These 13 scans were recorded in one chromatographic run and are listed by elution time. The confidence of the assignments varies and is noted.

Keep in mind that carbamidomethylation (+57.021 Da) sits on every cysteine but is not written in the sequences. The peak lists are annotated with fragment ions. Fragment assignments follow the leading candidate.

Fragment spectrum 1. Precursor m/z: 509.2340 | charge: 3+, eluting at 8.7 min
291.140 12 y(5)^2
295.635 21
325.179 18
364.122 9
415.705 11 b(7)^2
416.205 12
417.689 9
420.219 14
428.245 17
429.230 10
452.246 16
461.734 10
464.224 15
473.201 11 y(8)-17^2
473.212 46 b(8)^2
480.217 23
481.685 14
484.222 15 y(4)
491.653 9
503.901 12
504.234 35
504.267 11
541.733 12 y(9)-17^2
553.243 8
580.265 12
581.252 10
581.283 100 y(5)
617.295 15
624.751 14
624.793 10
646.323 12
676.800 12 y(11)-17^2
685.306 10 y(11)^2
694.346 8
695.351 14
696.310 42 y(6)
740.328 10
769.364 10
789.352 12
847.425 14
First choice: GVNRHEHDPDHGR [90%]
Mods: none
Calculated mass: 1524.6930 Da
Explained intensity: 40%
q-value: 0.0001

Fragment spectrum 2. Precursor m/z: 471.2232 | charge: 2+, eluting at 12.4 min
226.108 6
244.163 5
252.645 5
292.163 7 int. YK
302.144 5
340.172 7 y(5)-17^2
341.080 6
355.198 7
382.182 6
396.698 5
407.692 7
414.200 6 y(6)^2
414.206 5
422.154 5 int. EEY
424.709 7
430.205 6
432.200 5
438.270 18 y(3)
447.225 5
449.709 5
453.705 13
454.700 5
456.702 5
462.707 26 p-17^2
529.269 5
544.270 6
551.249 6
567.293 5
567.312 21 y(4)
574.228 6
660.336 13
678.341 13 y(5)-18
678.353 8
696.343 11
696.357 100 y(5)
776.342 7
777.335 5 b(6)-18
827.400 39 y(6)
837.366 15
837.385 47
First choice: NMEEYKK [95%]
Mods: none
Calculated mass: 940.4324 Da
Explained intensity: 51%
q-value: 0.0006

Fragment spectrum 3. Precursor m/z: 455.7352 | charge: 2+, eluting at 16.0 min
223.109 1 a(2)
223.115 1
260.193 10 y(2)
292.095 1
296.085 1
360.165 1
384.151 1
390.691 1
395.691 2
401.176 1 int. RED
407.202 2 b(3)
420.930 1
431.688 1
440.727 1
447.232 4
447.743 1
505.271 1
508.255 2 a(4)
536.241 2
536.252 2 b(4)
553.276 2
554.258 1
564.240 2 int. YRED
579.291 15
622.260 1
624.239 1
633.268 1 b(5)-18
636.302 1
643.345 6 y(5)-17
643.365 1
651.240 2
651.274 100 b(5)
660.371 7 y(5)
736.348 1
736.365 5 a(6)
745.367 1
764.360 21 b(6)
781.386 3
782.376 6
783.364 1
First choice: SYREDLK [98%]
Mods: none
Calculated mass: 909.4556 Da
Explained intensity: 73%
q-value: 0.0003

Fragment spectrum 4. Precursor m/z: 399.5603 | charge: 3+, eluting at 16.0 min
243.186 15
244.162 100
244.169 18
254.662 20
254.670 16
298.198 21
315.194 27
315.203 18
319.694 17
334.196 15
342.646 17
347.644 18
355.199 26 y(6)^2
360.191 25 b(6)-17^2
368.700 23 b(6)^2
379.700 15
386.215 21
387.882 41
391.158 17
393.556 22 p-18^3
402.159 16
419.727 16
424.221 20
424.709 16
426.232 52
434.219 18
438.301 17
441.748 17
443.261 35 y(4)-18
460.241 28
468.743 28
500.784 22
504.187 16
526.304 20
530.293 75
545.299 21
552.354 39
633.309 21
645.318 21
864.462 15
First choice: KVPYTFVNTK [60%]

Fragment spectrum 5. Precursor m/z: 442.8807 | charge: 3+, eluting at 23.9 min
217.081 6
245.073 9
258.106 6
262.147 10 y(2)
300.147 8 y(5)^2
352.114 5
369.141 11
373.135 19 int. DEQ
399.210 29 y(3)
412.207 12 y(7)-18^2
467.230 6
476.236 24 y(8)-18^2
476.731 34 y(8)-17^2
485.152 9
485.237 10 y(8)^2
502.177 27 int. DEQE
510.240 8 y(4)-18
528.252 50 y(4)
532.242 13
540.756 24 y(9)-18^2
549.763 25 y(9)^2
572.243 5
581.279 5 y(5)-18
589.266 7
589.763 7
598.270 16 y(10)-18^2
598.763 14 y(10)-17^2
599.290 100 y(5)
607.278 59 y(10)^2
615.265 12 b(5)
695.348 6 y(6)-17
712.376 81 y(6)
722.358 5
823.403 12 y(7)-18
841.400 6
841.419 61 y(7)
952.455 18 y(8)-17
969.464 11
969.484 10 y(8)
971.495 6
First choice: IDEQELAEHSR [99%]
Mods: none
Calculated mass: 1325.6212 Da
Explained intensity: 86%
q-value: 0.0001

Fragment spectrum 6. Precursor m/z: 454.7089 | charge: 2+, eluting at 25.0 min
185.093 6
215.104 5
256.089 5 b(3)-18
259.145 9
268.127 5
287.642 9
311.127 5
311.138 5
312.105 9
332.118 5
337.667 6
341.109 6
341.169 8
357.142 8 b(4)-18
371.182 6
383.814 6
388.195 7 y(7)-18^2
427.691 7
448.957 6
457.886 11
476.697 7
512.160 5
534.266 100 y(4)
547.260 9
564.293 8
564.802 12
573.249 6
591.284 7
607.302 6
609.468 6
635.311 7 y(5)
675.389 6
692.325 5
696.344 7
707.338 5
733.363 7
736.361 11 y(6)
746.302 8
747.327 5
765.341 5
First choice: DGTTPFDR [90%]
Mods: none
Calculated mass: 907.4036 Da
Explained intensity: 38%
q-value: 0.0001

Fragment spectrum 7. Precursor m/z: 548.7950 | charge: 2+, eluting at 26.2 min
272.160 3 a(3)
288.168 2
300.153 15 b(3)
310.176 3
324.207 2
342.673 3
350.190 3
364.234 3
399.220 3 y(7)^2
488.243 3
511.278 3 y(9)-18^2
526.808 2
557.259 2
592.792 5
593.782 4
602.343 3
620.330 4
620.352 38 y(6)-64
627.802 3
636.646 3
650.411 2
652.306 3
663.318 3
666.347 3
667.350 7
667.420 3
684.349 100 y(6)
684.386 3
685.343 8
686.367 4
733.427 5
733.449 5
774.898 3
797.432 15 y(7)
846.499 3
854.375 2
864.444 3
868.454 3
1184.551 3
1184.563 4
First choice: GEIIPVM[+15.9949]GHK [40%] or GELIPVM[+15.9949]GHK [15%]
These differ only by I and L, which have the same mass.

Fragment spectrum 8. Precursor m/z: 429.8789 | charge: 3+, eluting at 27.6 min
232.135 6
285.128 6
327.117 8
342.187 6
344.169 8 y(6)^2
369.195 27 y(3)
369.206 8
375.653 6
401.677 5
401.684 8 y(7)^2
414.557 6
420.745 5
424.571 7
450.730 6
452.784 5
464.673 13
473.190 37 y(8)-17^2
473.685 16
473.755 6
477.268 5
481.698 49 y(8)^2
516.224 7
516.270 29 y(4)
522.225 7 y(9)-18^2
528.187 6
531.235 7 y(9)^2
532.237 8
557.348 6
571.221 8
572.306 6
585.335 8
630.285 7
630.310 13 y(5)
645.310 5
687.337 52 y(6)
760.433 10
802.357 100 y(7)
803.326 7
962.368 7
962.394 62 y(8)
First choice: IIVCDGNFHGR [99%]
Mods: only the fixed ones
Calculated mass: 1286.6190 Da
Explained intensity: 67%
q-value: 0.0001

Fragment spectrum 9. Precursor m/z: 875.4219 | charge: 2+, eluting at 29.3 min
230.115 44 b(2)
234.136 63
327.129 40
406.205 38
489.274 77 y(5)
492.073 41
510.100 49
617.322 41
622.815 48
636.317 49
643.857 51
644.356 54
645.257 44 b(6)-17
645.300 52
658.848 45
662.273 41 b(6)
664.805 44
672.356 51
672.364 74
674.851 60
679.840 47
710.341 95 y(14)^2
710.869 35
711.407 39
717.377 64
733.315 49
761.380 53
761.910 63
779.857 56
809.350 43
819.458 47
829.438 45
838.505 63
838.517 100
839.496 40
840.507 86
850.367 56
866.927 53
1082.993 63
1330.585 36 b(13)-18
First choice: QTTPSM[+15.9949]SIGDNISPASK [90%]
Mods: oxidation on M6
Calculated mass: 1748.8251 Da
Explained intensity: 16%
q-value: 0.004

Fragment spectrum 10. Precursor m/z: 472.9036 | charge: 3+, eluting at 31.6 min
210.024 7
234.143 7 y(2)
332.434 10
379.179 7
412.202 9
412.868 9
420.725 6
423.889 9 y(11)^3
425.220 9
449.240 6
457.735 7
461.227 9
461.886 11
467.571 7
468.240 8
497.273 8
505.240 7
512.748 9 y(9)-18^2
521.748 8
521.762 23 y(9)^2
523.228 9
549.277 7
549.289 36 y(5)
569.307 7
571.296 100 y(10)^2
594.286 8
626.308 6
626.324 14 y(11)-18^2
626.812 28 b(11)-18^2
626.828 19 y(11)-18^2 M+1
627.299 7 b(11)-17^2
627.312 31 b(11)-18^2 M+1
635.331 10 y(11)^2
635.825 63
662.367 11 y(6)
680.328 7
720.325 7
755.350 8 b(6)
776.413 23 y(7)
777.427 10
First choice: FQVEHNISDISK [90%]
Mods: none
Calculated mass: 1415.7045 Da
Explained intensity: 57%
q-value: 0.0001

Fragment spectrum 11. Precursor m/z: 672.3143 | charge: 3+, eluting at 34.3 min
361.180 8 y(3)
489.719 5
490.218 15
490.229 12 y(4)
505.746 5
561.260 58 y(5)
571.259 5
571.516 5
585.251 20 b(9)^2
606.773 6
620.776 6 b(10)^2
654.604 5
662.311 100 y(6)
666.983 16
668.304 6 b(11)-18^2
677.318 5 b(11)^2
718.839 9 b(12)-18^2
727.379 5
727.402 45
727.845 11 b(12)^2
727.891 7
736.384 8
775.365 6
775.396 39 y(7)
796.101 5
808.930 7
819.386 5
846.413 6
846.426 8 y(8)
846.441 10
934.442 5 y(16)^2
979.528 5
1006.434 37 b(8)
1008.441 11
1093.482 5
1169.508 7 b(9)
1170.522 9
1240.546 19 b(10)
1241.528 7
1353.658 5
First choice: FIEKDEDEYALTAEGER [99%]
Mods: none
Calculated mass: 2013.9167 Da
Explained intensity: 63%
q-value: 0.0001

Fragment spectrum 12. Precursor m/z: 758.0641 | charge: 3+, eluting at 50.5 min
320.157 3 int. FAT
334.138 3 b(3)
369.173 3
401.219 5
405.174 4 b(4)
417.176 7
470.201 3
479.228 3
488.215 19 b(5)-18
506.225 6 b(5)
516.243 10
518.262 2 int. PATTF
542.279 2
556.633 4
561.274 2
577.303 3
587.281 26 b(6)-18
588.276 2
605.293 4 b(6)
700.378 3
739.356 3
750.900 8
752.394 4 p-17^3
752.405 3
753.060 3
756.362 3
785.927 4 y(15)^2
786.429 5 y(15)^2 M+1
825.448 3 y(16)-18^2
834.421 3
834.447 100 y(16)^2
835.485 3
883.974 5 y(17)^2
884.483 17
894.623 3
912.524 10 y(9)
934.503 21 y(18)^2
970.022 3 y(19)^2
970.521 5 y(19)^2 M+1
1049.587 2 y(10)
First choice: ADFATVPATTFTHPNIGSVGLR [90%]
Mods: none
Calculated mass: 2271.1648 Da
Explained intensity: 71%
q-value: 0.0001

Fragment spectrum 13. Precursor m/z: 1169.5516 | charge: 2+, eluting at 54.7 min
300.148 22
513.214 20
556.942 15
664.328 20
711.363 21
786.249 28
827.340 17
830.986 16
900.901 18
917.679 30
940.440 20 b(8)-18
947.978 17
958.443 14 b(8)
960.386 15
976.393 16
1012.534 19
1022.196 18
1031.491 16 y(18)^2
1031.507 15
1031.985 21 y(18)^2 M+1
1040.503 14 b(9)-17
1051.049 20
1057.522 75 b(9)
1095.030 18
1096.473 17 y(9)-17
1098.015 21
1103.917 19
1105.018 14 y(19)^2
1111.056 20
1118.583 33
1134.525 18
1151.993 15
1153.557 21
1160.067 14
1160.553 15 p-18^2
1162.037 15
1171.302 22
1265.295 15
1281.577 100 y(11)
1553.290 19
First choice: EFPQLDDIVPAM[+15.9949]GYNDEQIK [60%]

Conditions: organism=Candidatus Lokiarchaeum ossiferum. Sample details: material: formaldehyde-crosslinked cell lysate; treatment: anti-Lokiactin antibody pull-down; extract: immunoprecipitation, on-bead digest. Digestion of the proteins employed trypsin. The mass spectrometer was timsTOF HT.